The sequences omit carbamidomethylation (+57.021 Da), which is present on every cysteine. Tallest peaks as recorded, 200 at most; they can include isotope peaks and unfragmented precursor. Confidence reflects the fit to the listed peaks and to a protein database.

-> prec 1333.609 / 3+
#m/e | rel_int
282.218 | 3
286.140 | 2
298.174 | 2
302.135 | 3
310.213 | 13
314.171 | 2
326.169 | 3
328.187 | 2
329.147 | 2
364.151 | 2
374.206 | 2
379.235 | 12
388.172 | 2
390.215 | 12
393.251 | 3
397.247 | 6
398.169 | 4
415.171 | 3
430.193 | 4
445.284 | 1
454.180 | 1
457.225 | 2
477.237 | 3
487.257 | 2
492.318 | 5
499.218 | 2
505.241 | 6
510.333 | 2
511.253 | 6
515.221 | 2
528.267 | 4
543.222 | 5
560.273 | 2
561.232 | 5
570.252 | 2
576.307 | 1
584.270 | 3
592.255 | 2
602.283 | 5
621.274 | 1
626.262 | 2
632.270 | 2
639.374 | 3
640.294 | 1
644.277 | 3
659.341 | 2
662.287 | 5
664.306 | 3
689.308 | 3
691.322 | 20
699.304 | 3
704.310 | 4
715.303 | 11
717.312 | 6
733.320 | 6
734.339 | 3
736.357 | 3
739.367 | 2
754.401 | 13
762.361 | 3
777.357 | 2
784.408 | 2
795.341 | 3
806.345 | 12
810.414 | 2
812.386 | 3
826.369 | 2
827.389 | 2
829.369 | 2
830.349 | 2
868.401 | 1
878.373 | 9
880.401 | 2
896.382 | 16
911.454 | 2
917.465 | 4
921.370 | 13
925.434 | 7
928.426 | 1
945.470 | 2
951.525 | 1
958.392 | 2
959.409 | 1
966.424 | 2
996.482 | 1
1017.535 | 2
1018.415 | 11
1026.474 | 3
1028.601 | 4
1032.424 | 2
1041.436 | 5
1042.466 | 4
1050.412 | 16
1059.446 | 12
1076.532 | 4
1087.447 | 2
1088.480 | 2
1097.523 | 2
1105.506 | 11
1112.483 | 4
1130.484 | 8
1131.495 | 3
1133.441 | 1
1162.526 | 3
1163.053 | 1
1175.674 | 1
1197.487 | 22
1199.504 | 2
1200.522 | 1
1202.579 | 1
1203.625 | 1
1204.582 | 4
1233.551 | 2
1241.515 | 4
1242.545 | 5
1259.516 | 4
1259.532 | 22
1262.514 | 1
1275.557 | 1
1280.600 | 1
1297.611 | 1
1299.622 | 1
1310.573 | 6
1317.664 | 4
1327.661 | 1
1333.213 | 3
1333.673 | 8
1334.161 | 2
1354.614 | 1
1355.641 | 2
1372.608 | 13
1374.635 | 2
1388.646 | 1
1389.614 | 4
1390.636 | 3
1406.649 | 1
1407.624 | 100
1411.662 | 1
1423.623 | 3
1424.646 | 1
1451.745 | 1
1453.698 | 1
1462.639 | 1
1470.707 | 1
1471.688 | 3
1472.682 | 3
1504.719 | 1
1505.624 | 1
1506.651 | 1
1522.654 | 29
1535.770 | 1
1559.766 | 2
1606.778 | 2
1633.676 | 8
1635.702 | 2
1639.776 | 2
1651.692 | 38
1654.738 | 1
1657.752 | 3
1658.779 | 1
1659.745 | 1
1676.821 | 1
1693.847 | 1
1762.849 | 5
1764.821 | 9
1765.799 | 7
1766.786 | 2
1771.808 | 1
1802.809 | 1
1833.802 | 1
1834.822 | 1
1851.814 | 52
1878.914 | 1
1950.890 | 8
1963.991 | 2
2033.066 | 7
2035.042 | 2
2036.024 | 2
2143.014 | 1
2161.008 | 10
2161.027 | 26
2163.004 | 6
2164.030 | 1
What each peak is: [(390.215, "y(3) +GWK"), (505.241, "y(4) +D"), (691.322, "y(5) +W"), (806.345, "y(6) +D"), (921.370, "y(7) +D"), (1050.412, "y(8) +E"), (1197.487, "y(9) +F"), (1310.573, "y(10) +L"), (1407.624, "y(11) +P"), (704.310, "y(11)²⁺"), (1522.654, "y(12) +D"), (1651.692, "y(13) +E"), (1851.814, "y(15) +SI"), (1950.890, "y(16) +V"), (302.135, "b(3) +TAE"), (430.193, "b(4) +Q"), (561.232, "b(5) +M"), (662.287, "b(6) +T"), (733.320, "b(7) +A"), (896.382, "b(8) +Y"), (1059.446, "b(9) +Y"), (1130.484, "b(10) +A"), (1259.532, "b(11) +E"), (1372.608, "b(12) +L"), (1471.688, "b(13) +V"), (1657.752, "b(15) +DA"), (1389.614, "y(11)-H2O"), (1505.624, "y(12)-NH3"), (1633.676, "y(13)-H2O"), (1833.802, "y(15)-H2O"), (1659.745, "y(28)-NH3²⁺"), (543.222, "b(5)-H2O"), (644.277, "b(6)-H2O"), (715.303, "b(7)-H2O"), (878.373, "b(8)-H2O"), (1041.436, "b(9)-H2O"), (1112.483, "b(10)-H2O"), (1241.515, "b(11)-H2O"), (1354.614, "b(12)-H2O"), (1802.809, "b(16)-H2O"), (286.140, "int. VDA"), (314.171, "int. AEL"), (326.169, "int. DPL"), (328.187, "int. LVD"), (329.147, "int. AEQ"), (364.151, "int. YAE"), (398.169, "int. AYY"), (457.225, "int. ELVD"), (477.237, "int. YAEL"), (487.257, "int. PLFE"), (499.218, "int. TAYY"), (602.283, "int. PLFED"), (717.312, "int. PLFEDD"), (1131.495, "b(10) M+1"), (1390.636, "y(11)-H2O M+1"), (1472.682, "b(13) M+1"), (1506.651, "y(12)-NH3 M+1"), (1658.779, "b(15) M+1"), (1834.822, "y(15)-H2O M+1")]
Possible peptides:
#1 TAEQMTAYYAELVDAYP(ox)LVSIEDPLFEDDWDGWK isolated at M+2 (0.99)
Molecular formula: C183H258N38O61S
Calculated mass: 3995.7975 Da
Explained intensity: 59%
Backbone bonds with an ion: 25 of 33
Species: Streptomyces rimosus
Observed mass: 3997.805 Da (M+2 peak)

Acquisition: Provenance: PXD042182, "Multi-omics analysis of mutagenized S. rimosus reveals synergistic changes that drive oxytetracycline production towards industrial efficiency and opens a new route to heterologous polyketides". Derived from Streptomyces rimosus subsp. rimosus. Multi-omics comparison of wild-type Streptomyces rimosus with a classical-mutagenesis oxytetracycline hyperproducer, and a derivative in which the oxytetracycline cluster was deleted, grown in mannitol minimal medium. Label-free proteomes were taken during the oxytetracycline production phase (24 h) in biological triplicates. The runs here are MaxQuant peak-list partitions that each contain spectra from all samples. The sample: material: cells. The digest was prepared with trypsin. Data acquired on Q Exactive HF. Note that fragments of known charge are reported as if singly charged.